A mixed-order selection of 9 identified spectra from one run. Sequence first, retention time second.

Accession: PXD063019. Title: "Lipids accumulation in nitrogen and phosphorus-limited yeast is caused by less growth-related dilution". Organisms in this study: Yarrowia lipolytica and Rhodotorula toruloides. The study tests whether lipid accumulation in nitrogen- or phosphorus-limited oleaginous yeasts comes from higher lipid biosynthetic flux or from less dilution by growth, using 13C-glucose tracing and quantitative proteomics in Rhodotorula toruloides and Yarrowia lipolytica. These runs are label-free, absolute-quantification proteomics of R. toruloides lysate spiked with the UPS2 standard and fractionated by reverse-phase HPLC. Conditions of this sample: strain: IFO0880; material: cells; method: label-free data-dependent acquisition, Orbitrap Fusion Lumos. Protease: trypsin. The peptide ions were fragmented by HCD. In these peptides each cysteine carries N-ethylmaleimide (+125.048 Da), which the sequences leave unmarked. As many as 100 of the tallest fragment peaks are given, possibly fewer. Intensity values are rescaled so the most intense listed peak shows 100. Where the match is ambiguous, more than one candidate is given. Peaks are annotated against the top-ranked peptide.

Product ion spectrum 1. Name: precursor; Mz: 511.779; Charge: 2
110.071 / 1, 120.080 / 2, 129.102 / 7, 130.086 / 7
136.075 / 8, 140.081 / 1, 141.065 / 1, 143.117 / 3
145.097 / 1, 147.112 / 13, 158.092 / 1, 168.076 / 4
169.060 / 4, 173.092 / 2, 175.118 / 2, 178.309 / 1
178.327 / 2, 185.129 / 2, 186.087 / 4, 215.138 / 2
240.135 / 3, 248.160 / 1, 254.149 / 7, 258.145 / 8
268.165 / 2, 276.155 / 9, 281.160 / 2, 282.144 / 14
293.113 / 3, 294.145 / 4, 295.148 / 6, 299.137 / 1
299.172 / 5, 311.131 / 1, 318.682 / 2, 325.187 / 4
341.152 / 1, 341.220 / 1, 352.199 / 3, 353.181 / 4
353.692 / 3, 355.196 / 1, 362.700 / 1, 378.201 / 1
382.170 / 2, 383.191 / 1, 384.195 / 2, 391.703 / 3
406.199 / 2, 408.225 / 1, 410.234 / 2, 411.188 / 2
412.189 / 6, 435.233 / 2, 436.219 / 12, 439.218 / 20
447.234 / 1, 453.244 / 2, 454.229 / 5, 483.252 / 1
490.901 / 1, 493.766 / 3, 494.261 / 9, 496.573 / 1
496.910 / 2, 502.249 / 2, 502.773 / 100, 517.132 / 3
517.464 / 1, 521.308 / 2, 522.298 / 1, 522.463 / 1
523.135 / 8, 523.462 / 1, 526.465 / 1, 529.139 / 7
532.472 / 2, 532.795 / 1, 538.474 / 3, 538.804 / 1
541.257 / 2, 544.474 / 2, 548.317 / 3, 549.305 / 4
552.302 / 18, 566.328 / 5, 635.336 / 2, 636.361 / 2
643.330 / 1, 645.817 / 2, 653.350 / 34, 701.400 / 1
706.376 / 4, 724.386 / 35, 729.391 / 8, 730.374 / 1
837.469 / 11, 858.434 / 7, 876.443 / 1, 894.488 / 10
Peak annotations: y1+ +K at 147.112, y2+ +E at 276.155, y3+ +Y at 439.218, y4+ +L at 552.302, y5+ +T at 653.350, y6+ +A at 724.386, y6++ at 362.700, y7+ +L at 837.469, y8+ +G at 894.488, b2+ +QG at 186.087, b3+ +L at 299.172, b8+ at 876.443, y1-H2O+ at 129.102, y1-NH3+ at 130.086, y2-H2O+ at 258.145, y5-H2O+ at 635.336, y6-H2O+ at 706.376, y6-H2O++ at 353.692, y7-H2O++ at 410.234, b2-H2O+ at 168.076, b2-NH3+ at 169.060, b3-H2O+ at 281.160, b3-NH3+ at 282.144, b4-H2O+ at 352.199, b4-NH3+ at 353.181, b5-H2O+ at 453.244, b5-NH3+ at 454.229, b6-H2O+ at 566.328, b7-H2O+ at 729.391, b7-NH3+ at 730.374, b8-H2O+ at 858.434, a2+ at 158.092, precursor-H2O++ at 502.773, internal-AT-CO at 145.097, internal-AT at 173.092, internal-LA at 185.129, internal-TL at 215.138, internal-YE at 293.113, internal-TLY at 378.201, internal-LYE at 406.199, Imm-Y at 136.075
ID: QGLATLYEK, secure
RT (min): 43.5

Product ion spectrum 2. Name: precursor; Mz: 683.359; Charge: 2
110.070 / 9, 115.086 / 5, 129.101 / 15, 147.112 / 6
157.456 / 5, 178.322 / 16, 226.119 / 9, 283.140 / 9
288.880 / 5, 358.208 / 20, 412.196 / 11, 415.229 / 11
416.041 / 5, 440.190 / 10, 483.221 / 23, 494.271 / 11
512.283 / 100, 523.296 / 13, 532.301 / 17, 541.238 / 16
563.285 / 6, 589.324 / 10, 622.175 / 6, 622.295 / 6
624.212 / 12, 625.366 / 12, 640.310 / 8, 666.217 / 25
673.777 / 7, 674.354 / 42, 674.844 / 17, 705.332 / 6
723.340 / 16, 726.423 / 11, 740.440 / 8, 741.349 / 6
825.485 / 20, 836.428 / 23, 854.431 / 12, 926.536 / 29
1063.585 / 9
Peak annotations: y1+ +K at 147.112, y4+ +PGG at 358.208, y5+ +G at 415.229, y6+ +P at 512.283, y7+ +I at 625.366, y8+ +T at 726.423, y9+ +V at 825.485, y10+ +T at 926.536, y11+ +H at 1063.585, y11++ at 532.301, y12++ +N at 589.324, b4+ at 440.190, b5+ +T at 541.238, b6+ +V at 640.310, b7+ +T at 741.349, b8+ +I at 854.431, y1-H2O+ at 129.101, y11-H2O++ at 523.296, b6-H2O+ at 622.295, b7-H2O+ at 723.340, b8-H2O+ at 836.428, a4+ at 412.196, precursor-H2O++ at 674.354, precursor-NH3++ at 674.844, Imm-H at 110.070
ID: STNHTVTIPGPGGK, secure
RT (min): 30.7

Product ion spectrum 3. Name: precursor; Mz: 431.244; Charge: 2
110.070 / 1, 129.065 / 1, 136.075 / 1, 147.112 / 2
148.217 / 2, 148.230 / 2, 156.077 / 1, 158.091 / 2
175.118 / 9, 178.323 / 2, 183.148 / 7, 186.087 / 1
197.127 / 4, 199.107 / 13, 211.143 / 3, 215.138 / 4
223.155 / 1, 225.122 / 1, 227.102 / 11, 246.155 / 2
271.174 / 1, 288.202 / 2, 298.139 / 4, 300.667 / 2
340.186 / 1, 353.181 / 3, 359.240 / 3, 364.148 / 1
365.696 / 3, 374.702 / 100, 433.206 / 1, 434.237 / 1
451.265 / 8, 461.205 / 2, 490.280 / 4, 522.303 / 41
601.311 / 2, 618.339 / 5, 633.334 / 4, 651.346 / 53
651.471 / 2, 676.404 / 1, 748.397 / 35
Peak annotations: y1+ +R at 175.118, y2+ +I at 288.202, y3+ +Y at 451.265, y4+ +A at 522.303, y5+ +E at 651.346, y6+ +P at 748.397, y6++ at 374.702, b2+ +LP at 211.143, b3+ +E at 340.186, y1-NH3+ at 158.091, y2-NH3+ at 271.174, y3-NH3+ at 434.237, y5-H2O+ at 633.334, y6-H2O++ at 365.696, a2+ at 183.148, internal-PE-CO at 199.107, internal-PE at 227.102, internal-PEA at 298.139, internal-EAY at 364.148, internal-PEAY at 461.205, Imm-Y at 136.075
ID: LPEAYIR, secure
RT (min): 40.1

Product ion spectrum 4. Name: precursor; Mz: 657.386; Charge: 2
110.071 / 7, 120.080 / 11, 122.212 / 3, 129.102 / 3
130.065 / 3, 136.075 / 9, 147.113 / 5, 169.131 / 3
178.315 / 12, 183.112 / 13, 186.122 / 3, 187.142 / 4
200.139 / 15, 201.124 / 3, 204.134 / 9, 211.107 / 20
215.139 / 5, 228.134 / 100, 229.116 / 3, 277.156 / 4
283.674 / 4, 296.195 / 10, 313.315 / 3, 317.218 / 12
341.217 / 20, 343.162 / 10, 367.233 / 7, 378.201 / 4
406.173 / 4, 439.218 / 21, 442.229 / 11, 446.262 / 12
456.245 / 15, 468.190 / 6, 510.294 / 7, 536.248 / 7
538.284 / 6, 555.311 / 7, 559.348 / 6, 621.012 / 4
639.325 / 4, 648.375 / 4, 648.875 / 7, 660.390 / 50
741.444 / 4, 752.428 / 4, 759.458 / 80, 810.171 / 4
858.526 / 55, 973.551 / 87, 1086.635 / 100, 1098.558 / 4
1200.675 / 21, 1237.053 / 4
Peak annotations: y1+ +K at 147.113, y2+ +G at 204.134, y3+ +L at 317.218, y4+ +E at 446.262, y5+ +I at 559.348, y6+ +T at 660.390, y7+ +V at 759.458, y8+ +V at 858.526, y9+ +D at 973.551, y10+ +L at 1086.635, y11+ +N at 1200.675, b2+ +LN at 228.134, b3+ +L at 341.217, b4+ +D at 456.245, b5+ +V at 555.311, y1-H2O+ at 129.102, y2-H2O+ at 186.122, y7-H2O+ at 741.444, b2-NH3+ at 211.107, b4-NH3+ at 439.218, b5-NH3+ at 538.284, a2+ at 200.139, precursor-H2O++ at 648.375, precursor-NH3++ at 648.875, internal-VT-H2O at 183.112, internal-TI-CO at 187.142, internal-VT at 201.124, internal-TI at 215.139, internal-LD at 229.116, internal-NLD at 343.162, internal-NLDV at 442.229
ID: LNLDVVTIELGK, secure
RT (min): 81.6

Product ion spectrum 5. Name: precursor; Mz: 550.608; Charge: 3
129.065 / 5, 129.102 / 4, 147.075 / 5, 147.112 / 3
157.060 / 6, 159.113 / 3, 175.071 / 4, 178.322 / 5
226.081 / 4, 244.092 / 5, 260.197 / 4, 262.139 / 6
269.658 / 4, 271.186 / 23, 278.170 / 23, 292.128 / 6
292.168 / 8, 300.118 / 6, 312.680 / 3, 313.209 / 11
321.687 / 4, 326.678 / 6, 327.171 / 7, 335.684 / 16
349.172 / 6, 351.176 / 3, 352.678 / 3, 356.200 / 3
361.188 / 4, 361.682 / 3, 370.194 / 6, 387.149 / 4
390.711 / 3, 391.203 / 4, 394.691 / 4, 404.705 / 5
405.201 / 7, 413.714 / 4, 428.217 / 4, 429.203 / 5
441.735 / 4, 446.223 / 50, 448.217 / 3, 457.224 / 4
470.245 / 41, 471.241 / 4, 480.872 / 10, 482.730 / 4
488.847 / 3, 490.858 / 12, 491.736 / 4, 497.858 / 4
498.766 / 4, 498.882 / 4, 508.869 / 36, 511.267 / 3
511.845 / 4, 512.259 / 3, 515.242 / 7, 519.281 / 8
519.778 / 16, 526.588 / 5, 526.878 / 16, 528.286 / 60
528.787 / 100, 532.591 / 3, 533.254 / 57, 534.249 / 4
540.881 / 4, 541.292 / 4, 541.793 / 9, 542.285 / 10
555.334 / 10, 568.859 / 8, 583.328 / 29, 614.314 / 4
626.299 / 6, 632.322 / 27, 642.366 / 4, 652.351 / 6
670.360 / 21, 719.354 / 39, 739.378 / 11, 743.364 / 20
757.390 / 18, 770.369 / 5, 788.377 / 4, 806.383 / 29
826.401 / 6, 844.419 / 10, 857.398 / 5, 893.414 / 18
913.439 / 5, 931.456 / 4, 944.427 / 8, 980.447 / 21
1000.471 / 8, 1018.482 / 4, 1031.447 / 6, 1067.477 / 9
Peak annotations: y1+ +K at 147.112, y2+ +D at 262.139, y3+ +S at 349.172, y4+ +P at 446.223, y5+ +S at 533.254, y6+ +V at 632.322, y7+ +S at 719.354, y8+ +S at 806.383, y9+ +S at 893.414, y10+ +S at 980.447, y11+ +S at 1067.477, y11++ at 534.249, b3+ +ARQ at 356.200, b4+ +N at 470.245, b5+ +L at 583.328, b5++ at 292.168, b6+ +S at 670.360, b6++ at 335.684, b7+ +S at 757.390, b8+ +S at 844.419, b9+ +S at 931.456, b10+ +S at 1018.482, y1-H2O+ at 129.102, y4-H2O+ at 428.217, y5-H2O+ at 515.242, y6-H2O+ at 614.314, y7-H2O++ at 351.176, y8-H2O+ at 788.377, y8-H2O++ at 394.691, b6-H2O+ at 652.351, b6-H2O++ at 326.678, b6-NH3++ at 327.171, b7-H2O+ at 739.378, b7-H2O++ at 370.194, b8-H2O++ at 413.714, b9-H2O+ at 913.439, b9-H2O++ at 457.224, b10-H2O+ at 1000.471, a5+ at 555.334, a6+ at 642.366, internal-SS-CO at 147.075, internal-SS-H2O at 157.060, internal-SS at 175.071, internal-PSD at 300.118, internal-SPSD at 387.149
ID: ARQNLSSSSSVSPSDK, secure
RT (min): 17.0

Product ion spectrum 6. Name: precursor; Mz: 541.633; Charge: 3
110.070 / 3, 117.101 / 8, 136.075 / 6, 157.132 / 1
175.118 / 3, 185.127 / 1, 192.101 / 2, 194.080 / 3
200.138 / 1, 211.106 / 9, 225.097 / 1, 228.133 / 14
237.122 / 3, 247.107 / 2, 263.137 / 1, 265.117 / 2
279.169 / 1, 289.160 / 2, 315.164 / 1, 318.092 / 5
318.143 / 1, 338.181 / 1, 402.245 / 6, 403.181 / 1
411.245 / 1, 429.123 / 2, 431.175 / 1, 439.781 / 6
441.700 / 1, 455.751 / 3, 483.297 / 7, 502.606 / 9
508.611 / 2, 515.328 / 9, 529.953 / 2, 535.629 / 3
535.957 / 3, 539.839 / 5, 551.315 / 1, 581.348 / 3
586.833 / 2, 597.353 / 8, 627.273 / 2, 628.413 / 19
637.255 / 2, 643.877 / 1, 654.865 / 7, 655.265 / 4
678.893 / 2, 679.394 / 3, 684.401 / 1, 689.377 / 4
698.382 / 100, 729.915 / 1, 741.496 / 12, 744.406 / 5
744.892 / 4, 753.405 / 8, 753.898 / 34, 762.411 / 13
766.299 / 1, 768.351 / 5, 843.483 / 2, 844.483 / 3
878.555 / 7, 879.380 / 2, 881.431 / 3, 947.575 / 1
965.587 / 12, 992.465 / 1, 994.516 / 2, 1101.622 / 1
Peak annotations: y1+ +R at 175.118, y2+ +N at 289.160, y3+ +L at 402.245, y4+ +L at 515.328, y5+ +L at 628.413, y6+ +I at 741.496, y7+ +H at 878.555, y7++ at 439.781, y8+ +S at 965.587, y8++ at 483.297, y9++ +I at 539.839, y10++ +D at 597.353, y11++ +D at 654.865, y12++ +S at 698.382, y13++ +Q at 762.411, y13+++ at 508.611, b2+ +VQ at 228.133, b3+ +S at 315.164, b8++ at 441.700, y8-H2O+ at 947.575, y12-H2O++ at 689.377, y13-H2O++ at 753.405, y13-NH3++ at 753.898, b2-NH3+ at 211.106, a2+ at 200.138, precursor-H2O+++ at 535.629, precursor-NH3+++ at 535.957, internal-SH at 225.097, internal-SDD at 318.092, internal-ISH at 338.181, internal-SDDI at 431.175, Imm-H at 110.070
ID: VQSDDISHILLLNR, secure
RT (min): 70.9

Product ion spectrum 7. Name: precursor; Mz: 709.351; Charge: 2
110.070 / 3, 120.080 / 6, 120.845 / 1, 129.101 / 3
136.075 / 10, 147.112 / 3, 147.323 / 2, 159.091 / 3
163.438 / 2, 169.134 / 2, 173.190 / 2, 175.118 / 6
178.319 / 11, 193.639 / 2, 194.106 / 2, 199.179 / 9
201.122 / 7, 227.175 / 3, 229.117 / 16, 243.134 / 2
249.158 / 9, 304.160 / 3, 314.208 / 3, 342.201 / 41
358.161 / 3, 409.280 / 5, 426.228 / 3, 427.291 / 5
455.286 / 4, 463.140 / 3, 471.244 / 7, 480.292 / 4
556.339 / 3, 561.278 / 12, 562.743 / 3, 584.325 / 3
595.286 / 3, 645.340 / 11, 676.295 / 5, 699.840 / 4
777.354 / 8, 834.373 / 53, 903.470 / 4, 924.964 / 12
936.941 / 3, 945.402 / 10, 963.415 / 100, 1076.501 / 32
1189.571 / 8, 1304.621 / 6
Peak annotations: y1+ +R at 175.118, y2+ +E at 304.160, y4+ +AW at 561.278, y5+ +D at 676.295, y6+ +T at 777.354, y7+ +G at 834.373, y8+ +E at 963.415, y9+ +I at 1076.501, y10+ +L at 1189.571, y10++ at 595.286, y11+ +D at 1304.621, b2+ +LD at 229.117, b3+ +L at 342.201, b4+ +I at 455.286, b5+ +E at 584.325, y8-H2O+ at 945.402, a2+ at 201.122, a3+ at 314.208, a4+ at 427.291, internal-LI-CO at 199.179, internal-LI at 227.175, internal-IE at 243.134, internal-DLIE at 471.244, Imm-W at 159.091
ID: LDLIEGTDAWER, secure
RT (min): 65.3

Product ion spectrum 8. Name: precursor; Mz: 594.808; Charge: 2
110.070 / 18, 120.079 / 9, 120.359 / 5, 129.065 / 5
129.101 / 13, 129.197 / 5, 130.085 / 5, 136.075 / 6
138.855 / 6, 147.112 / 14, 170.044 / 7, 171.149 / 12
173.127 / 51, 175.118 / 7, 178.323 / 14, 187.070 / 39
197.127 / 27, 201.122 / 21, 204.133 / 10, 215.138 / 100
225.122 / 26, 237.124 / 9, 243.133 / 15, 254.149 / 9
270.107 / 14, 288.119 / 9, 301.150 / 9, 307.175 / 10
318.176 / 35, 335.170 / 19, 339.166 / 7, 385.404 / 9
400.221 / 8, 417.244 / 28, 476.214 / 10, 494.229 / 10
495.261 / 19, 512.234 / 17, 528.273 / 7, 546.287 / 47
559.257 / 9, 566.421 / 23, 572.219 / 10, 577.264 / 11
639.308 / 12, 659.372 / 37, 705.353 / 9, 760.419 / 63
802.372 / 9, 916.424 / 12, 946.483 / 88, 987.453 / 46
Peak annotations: y1+ +K at 147.112, y2+ +G at 204.133, y3+ +N at 318.176, y4+ +V at 417.244, y5+ +E at 546.287, y6+ +I at 659.372, y7+ +T at 760.419, y9+ +GE at 946.483, b2+ +EL at 243.133, y1-H2O+ at 129.101, y1-NH3+ at 130.085, y3-NH3+ at 301.150, y4-NH3+ at 400.221, y5-H2O+ at 528.273, b2-H2O+ at 225.122, b5-H2O+ at 512.234, a2+ at 215.138, internal-GE at 187.070, internal-GET-H2O at 270.107, internal-GET at 288.119
ID: ELGETIEVNGK, secure
RT (min): 40.0

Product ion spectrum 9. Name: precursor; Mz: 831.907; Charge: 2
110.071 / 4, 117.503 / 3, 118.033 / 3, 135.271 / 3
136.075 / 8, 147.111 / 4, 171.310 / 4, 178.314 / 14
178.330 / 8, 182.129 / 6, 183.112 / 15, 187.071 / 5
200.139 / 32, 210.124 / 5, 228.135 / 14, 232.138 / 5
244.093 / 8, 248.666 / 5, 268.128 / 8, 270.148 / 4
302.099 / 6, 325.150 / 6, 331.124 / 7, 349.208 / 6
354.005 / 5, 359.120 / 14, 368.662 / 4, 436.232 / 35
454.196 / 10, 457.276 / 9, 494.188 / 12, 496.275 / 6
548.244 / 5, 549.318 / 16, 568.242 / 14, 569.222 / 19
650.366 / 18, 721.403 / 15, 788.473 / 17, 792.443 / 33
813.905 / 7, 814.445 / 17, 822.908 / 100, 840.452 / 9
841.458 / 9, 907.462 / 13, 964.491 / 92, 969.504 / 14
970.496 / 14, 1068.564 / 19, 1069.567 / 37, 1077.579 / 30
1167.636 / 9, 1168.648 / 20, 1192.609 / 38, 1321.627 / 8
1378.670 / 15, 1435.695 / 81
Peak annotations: y2+ +GR at 232.138, y4+ +GF at 436.232, y5+ +I at 549.318, y6+ +T at 650.366, y7+ +A at 721.403, y8+ +A at 792.443, y9+ +D at 907.462, y10+ +G at 964.491, y11+ +L at 1077.579, y12+ +D at 1192.609, y13+ +E at 1321.627, y14+ +G at 1378.670, y15+ +G at 1435.695, b2+ +QV at 228.135, b2-H2O+ at 210.124, b3-NH3+ at 268.128, b4-NH3+ at 325.150, b5-NH3+ at 454.196, b6-H2O+ at 568.242, b6-NH3+ at 569.222, a2+ at 200.139, precursor-H2O++ at 822.908, internal-GE at 187.071, internal-GGE at 244.093, internal-GED at 302.099, internal-GGED at 359.120
ID: QVGGEDLGDAATIGFGR, secure
Likely also present: SGADYVVESTGVFTTK, charge 2, m/z 830.91; its peaks: y3+ at 349.208, b5+ at 494.188, y8+ at 840.452, y10+ at 1068.564, y11+ at 1167.636
RT (min): 61.5